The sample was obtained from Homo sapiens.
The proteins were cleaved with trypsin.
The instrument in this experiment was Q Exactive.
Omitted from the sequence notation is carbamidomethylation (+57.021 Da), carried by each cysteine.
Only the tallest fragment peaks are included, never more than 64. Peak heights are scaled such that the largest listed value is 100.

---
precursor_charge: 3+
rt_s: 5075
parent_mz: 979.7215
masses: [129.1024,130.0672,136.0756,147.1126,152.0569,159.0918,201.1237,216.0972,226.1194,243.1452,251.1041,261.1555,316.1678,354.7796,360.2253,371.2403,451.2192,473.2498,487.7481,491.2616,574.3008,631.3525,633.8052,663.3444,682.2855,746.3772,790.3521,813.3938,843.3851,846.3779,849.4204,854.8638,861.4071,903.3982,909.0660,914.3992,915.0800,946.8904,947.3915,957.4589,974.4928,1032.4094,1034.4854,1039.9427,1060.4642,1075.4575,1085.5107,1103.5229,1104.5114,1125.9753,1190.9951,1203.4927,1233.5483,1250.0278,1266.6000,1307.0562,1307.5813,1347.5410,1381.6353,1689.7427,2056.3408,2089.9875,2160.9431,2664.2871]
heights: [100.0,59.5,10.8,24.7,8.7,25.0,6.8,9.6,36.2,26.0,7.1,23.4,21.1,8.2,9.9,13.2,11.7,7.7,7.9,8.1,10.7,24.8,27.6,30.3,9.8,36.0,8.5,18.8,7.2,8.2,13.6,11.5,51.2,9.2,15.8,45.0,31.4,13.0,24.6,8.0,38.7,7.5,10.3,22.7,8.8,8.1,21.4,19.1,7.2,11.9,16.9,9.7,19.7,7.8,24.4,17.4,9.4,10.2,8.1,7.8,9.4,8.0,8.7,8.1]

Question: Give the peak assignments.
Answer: 147.1126 (y1) | 261.1555 (y2) | 360.2253 (y3) | 631.3525 (y5) | 746.3772 (y6) | 861.4071 (y7) | 974.4928 (y8) | 487.7481 (y8 2+) | 1103.5229 (y9) | 1266.6000 (y10) | 633.8052 (y10 2+) | 1381.6353 (y11) | 243.1452 (b2) | 491.2616 (b4) | 663.3444 (b6) | 849.4204 (b7) | 129.1024 (y1-H2O) | 843.3851 (y7-H2O) | 957.4589 (y8-NH3) | 1085.5107 (y9-H2O) | 790.3521 (y13-H3PO4 2+) | 854.8638 (y14-H3PO4 2+) | 226.1194 (b2-NH3) | 473.2498 (b4-H2O) | 574.3008 (b5-H2O) | 216.0972 (NT internal) | 136.0756 (Y immonium) | 159.0918 (W immonium)

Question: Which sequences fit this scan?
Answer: KNTFTAWS[Phospho]DEES[Phospho]DYEIDDRDVNK
Probability correct: 99%

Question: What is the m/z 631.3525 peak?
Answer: The peak at m/z 631.3525 is assigned to y5, which represents the last 5 residues (RDVNK), charge 1+.